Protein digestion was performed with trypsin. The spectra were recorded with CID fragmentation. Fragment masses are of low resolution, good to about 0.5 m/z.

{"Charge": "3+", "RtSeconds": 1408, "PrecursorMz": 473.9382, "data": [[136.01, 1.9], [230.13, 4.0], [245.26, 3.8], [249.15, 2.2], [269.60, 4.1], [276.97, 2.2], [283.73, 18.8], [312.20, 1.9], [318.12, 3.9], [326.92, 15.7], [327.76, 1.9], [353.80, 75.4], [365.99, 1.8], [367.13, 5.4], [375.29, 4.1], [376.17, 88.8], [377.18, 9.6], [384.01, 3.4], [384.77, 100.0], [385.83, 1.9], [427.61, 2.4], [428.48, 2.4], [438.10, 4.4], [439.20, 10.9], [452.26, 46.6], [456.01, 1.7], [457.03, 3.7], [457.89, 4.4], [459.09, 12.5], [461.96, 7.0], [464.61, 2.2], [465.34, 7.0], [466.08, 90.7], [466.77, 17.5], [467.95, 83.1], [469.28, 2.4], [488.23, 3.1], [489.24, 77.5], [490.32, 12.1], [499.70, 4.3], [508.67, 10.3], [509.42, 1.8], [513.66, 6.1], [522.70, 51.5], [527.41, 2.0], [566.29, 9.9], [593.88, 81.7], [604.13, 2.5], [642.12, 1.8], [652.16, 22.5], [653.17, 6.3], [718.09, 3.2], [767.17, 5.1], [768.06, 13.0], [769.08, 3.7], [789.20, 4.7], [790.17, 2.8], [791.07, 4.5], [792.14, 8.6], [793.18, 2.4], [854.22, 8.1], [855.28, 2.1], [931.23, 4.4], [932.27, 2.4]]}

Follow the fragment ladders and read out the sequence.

The precursor sits at m/z 473.9382 with charge 3+, so the neutral mass is 1418.793 Da.

Stepping through the y ions from the C-terminus, beginning from water plus a proton (19.018):
y1 376.17: +357.15 = K(+229.16)
y2 489.24: +113.07 = L/I
y3 652.16: +162.92 = Y
y4 767.17: +115.01 = D
y5 854.22: +87.05 = S
Intact peptide (MH+) less the final y ion: 565.58 = an unassigned stretch

Starting from a proton (1.007), the b series reads from the N-terminus:
b1 367.13: +366.12 = H with the terminal +229.16
b2 438.10: +70.97 = A
b3 566.29: +128.19 = Q
b5 768.06: +201.77 = perhaps A + M, or D + S, or T + T (order unknown)
b6 931.23: +163.17 = Y
The last b ion falls 470.56 short of MH+ minus water, which corresponds to perhaps K(+229.16) + L/I (order unknown)

Matched to (+229.16)-HAQSDYLK(+229.16), 1418.792 Da calc. Note that the steps do not separate L from I.

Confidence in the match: firm
Peaks accounted for:
376.17: y1
489.24: y2
652.16: y3
767.17: y4
854.22: y5
427.61: y5^2
527.41: y7^2
367.13: b1
438.10: b2
566.29: b3
283.73: b3^2
768.06: b5
384.77: b5^2
931.23: b6
466.08: b6^2
522.70: b7^2
326.92: b4^2 or y3^2
467.95: prec-H2O^3
136.01: imm Y
377.18: y1 isotope
490.32: y2 isotope
769.08: b5 isotope
855.28: y5 isotope
932.27: b6 isotope